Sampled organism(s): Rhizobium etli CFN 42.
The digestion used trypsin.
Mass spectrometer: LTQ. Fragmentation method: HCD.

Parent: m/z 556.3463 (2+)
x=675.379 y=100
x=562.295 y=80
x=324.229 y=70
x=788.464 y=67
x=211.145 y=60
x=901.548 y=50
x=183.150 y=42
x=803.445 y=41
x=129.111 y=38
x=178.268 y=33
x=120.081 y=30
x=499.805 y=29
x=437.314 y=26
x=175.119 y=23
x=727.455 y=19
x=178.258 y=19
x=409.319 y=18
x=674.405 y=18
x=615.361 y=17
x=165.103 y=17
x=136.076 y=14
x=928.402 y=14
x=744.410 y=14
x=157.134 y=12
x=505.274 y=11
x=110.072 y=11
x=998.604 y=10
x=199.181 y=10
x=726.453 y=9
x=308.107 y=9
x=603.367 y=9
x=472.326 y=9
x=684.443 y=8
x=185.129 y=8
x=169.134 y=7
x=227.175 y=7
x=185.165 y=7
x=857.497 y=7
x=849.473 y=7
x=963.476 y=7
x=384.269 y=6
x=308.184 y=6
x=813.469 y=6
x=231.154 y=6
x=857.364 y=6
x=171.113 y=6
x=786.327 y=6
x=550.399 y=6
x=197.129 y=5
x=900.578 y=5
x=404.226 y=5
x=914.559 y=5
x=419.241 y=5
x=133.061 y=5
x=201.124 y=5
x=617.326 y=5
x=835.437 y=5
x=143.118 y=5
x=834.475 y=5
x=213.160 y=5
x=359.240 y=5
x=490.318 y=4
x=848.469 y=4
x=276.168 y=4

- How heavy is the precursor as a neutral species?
  The value is 1110.678 Da, the product of (m/z − 1.00728) and 2.

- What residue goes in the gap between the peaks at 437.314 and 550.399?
  The peaks are 113.085 apart, matching leucine or isoleucine (L/I) with residue mass 113.084.

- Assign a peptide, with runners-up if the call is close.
  LPLIIGTGATR
Estimated confidence: high, 99%
Could also be: n/a

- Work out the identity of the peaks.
  y1 175.119; y2 276.168; y4 404.226; y5 505.274; y6 562.295; y7 675.379; y8 788.464; y9 901.548; y10 998.604; y10²⁺ 499.805; b2 211.145; b3 324.229; b4 437.314; b5 550.399; a2 183.150; a4 409.319; int. IG-CO 143.118; int. IG 171.113; int. LI-CO 199.181; int. LI 227.175

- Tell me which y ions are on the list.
  y1, y2, y4, y5, y6, y7, y8, y9 and y10.

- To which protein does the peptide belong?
  Dihydrodipicolinate synthase protein (dapAf3, Q2JYP8), residues 72 to 82.

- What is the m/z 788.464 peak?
  The peak at m/z 788.464 is the ion y8, which here means the last 8 residues (IIGTGATR), charge 1+.